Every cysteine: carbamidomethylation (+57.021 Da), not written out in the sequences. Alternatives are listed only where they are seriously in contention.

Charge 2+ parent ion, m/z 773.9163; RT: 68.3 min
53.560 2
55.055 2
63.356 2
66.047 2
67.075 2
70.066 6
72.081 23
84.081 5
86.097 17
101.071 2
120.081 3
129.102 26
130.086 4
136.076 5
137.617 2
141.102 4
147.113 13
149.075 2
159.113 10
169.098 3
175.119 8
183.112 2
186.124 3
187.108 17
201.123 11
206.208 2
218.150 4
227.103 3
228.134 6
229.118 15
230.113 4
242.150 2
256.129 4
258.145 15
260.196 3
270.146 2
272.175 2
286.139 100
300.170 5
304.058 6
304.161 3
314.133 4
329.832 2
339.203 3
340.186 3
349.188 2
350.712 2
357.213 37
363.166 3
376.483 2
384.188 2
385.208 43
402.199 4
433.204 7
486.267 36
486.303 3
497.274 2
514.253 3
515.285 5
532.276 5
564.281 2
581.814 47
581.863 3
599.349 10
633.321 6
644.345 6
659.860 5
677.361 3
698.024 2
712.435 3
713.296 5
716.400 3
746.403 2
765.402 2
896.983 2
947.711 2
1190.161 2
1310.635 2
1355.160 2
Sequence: DLGVPESHILPGNAK
Posterior probability: 99%
Modifications: none
Molecular formula: C68H111N19O22
Calculated mass: 1545.8151 Da
Mass error: +1.9 ppm
Share of listed intensity explained: 69%
Protein: Alanine--tRNA ligase (ALA1, J9VWG2)
Protein's organism: Cryptococcus neoformans
Neutral mass: 1545.818 Da
Fragment assignments: y1 (147.113), y2 (218.150), y5 (486.267), y6 (599.349), y7 (712.435), y11^2 (581.814), y13^2 (659.860), y14^2 (716.400), b2 (229.118), b3 (286.139), b4 (385.208), y1-18 (129.102), y1-17 (130.086), a2 (201.123), a3 (258.145), a4 (357.213), precursor-17^2 (765.402), int. PE (227.103), int. PES (314.133), int. PESHI (564.281), int. PESHIL (677.361), Imm-P (70.066), Imm-V (72.081), Imm-K-17 (84.081), Imm-L/I (86.097)

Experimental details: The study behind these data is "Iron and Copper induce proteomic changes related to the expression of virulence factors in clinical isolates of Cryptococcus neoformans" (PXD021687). Sample: Cryptococcus neoformans VNI. Sample conditions: strain: clinical isolate 2807 (VNI); material: cytoplasmic protein extract of yeast cells; medium: minimal medium. The proteins underwent trypsin digestion. The instrument used was Q Exactive HF.